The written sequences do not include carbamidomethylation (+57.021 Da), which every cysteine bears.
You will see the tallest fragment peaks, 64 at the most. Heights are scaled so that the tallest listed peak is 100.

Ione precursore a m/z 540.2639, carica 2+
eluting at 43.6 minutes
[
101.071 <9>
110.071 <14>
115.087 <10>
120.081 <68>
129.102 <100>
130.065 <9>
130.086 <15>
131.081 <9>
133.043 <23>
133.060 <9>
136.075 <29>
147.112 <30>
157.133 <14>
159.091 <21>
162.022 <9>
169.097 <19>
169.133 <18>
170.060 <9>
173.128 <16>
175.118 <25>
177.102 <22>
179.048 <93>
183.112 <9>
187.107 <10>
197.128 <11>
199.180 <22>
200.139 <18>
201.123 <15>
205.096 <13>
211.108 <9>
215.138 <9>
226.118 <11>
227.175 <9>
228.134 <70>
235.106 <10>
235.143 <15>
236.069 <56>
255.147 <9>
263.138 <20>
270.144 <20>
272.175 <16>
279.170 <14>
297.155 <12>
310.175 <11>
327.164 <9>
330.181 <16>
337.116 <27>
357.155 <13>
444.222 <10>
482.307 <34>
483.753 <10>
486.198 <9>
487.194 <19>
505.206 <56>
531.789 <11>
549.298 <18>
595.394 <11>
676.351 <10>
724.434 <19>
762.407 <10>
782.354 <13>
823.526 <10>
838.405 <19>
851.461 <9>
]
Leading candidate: LNISFPATGC
Certainty: high, 99%
Also possible: n/a
Modified residues: only the fixed ones
Chemical formula: C47H74N12O15S
Precursor mass error: +1.4 ppm
Share of listed intensity explained: 36%
Cleavages seen: 5 of 9
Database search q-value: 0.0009
From protein: Small ribosomal subunit protein eS6 (RPS6, P62753)
Measured neutral mass: 1078.513 Da
Peptide ends: one end was not made by the enzyme
Fragment matches:
179.048,y1+
228.134,b2+
120.081,imm. F
236.069,y2+
505.206,y5+
337.116,y3+
133.043,imm. C(cam)
270.144,int PAT
487.194,y5-H2O+
200.139,a2+
211.108,b2-NH3+
327.164,int PATG

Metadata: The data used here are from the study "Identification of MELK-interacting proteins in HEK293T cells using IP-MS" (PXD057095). Taxon: Homo sapiens. Sample conditions: strain: HEK293T; material: cell lysate; extract: anti-FLAG immunoprecipitate, 3×FLAG peptide eluate; time: 48 h after transfection. Digest: trypsin. The fragmentation method was HCD, and the measurements were made on Q Exactive HF.